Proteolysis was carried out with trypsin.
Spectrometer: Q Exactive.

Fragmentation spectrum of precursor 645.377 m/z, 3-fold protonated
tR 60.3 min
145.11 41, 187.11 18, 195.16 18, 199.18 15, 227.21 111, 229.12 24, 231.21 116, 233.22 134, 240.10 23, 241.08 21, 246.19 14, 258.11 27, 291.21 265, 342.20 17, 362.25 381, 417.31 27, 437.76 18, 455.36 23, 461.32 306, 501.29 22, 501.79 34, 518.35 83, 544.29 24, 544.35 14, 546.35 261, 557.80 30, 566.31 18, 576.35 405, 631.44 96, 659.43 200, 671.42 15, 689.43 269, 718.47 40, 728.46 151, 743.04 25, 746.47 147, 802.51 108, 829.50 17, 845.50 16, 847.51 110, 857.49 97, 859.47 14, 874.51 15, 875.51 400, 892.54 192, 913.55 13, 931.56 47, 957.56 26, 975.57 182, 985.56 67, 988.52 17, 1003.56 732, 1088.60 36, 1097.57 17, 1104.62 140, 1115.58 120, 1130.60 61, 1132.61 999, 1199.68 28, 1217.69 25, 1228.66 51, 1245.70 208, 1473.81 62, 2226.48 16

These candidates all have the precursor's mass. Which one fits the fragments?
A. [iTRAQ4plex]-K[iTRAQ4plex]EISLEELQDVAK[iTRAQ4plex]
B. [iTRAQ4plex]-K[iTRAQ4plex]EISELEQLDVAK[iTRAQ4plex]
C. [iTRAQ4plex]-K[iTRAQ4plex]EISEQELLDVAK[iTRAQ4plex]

Answer: C
Matches (b and y ions) = 9 for A, 12 for B and 16 for C.

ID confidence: firm, 99%
Matched peaks: 145.11 cleaved tag, 229.12 internal-LD, 240.10 internal-EQ-H2O, 258.11 internal-EQ, 291.21 y1, 342.20 internal-LLD, 362.25 y2, 417.31 b1, 461.32 y3, 518.35 a2, 546.35 b2, 557.80 b7-H2O²⁺, 576.35 y4, 631.44 a3, 659.43 b3, 671.42 y5-H2O, 689.43 y5, 718.47 a4, 728.46 b4-H2O, 746.47 b4, 802.51 y6, 847.51 a5, 857.49 b5-H2O, 875.51 b5, 913.55 y7-H2O, 931.56 y7, 975.57 a6, 985.56 b6-H2O, 1003.56 b6, 1104.62 a7, 1115.58 b7-NH3, 1132.61 b7, 1217.69 a8, 1228.66 b8-NH3, 1245.70 b8, 1473.81 b10